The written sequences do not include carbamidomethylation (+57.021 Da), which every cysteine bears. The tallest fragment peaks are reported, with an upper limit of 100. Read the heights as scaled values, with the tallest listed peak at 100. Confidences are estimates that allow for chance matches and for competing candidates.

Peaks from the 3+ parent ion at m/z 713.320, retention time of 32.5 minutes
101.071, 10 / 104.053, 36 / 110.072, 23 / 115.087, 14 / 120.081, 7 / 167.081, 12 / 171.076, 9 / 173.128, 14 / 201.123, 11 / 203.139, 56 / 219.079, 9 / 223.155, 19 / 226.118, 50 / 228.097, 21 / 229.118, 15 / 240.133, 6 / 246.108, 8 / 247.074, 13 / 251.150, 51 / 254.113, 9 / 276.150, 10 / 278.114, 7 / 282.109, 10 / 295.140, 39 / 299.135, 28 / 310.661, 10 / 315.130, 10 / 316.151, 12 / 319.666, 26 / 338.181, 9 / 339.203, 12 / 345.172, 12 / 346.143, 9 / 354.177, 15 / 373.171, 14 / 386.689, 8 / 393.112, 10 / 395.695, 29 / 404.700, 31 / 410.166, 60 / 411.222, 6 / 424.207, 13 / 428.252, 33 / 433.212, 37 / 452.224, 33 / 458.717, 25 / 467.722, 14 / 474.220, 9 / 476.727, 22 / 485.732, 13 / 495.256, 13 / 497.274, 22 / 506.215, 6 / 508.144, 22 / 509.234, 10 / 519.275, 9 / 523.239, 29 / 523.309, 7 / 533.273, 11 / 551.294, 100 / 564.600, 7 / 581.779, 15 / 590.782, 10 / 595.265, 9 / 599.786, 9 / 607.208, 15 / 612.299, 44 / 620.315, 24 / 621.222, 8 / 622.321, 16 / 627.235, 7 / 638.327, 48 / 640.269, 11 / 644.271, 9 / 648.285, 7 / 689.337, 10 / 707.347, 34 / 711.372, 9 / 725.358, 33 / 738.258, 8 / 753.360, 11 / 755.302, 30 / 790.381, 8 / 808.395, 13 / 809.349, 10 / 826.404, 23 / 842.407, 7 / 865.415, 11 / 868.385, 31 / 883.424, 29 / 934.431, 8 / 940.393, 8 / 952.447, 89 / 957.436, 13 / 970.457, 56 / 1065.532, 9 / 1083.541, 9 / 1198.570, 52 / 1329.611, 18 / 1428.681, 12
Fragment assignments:
203.139	y2 +LA
428.252	y4 +PQ
809.349	y7 +VDS(ph)
251.150	b2 +HL
338.181	b3 +S
452.224	b4 +N
551.294	b5 +V
276.150	b5++
638.327	b6 +S
319.666	b6++
725.358	b7 +S
826.404	b8 +T
883.424	b9 +G
970.457	b10 +S
485.732	b10++
1083.541	b11 +I
1198.570	b12 +D
599.786	b12++
1329.611	b13 +M
1428.681	b14 +V
411.222	y4-NH3
497.274	y5-H3PO4
612.299	y6-H3PO4
711.372	y7-H3PO4
842.407	y8-H3PO4
957.436	y9-H3PO4
620.315	b6-H2O
310.661	b6-H2O++
707.347	b7-H2O
354.177	b7-H2O++
808.395	b8-H2O
404.700	b8-H2O++
865.415	b9-H2O
433.212	b9-H2O++
952.447	b10-H2O
476.727	b10-H2O++
1065.532	b11-H2O
590.782	b12-H2O++
223.155	a2
173.128	int(LS-CO)
201.123	int(LS)
219.079	int(DM-CO)
226.118	int(PQ)
228.097	int(STG-H2O)
229.118	int(ID)
246.108	int(STG)
247.074	int(DM)
316.151	int(SID)
339.203	int(PQL)
346.143	int(DMV)
373.171	int(GSID)
508.144	int(DS(ph)PQ)
101.071	imm Q
104.053	imm M
110.072	imm H
Peptide call: HLSNVSSTGSIDMVDS(ph)PQLA, very high, 99%
Formula: C85H141N24O36PS
Calculated monoisotopic mass: 2136.9399 Da
Matched intensity: 68%
Protein match: Microtubule-associated protein tau (MAPT, P10636)
Precursor neutral mass: 2136.938 Da
Stretches of unproven order: H1-L2, D15-S16, P17-Q18, L19-A20

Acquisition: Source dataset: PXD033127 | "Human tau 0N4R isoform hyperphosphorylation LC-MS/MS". Biological source: Homo sapiens. Experimental condition: material: recombinant tau 0N4R protein; genotype: wild type tau; treatment: PKA then SAPK4 phosphorylation. Digest: trypsin. Analysis was carried out on Q Exactive.